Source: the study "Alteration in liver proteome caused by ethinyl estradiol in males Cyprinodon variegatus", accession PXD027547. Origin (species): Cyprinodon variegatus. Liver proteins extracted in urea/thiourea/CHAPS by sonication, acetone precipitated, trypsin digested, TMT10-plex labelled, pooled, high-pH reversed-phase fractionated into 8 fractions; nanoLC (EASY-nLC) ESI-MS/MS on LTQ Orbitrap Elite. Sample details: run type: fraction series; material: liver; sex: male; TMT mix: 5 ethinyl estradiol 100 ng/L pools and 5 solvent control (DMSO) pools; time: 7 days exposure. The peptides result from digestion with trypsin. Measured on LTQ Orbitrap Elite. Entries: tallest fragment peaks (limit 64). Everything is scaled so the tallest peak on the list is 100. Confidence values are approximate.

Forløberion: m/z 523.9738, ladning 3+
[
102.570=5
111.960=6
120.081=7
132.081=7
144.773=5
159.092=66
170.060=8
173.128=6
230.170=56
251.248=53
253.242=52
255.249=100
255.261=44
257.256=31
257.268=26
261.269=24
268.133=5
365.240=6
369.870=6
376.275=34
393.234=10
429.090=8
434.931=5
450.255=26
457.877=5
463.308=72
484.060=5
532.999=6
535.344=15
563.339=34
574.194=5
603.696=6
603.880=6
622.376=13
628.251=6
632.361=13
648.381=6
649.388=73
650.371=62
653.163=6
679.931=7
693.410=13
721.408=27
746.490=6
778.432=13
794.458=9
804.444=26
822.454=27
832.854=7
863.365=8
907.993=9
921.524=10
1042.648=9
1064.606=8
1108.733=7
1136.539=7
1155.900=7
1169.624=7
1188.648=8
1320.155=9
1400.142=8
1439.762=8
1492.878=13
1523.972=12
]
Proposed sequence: (+229.16)-YGLSATVWSK(+229.16) [confident]
Modified residues: a TMT 6/10/11-plex tag on the N-terminus and a TMT 6/10/11-plex tag on K10; Precursor error: +1.7 ppm; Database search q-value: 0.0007; Species: Cyprinodon variegatus; Order not shown by the fragments: none
Peak labels:
159.092	immonium W
230.170	tag ion
365.240	a(1)
376.275	y(1)
393.234	b(1)
450.255	b(2)
463.308	y(2)
535.344	a(3)
563.339	b(3)
622.376	a(4)
632.361	b(4)-H2O
649.388	y(3)
650.371	b(4)
693.410	a(5)
721.408	b(5)
794.458	a(6)
804.444	b(6)-H2O
822.454	b(6)
921.524	b(7)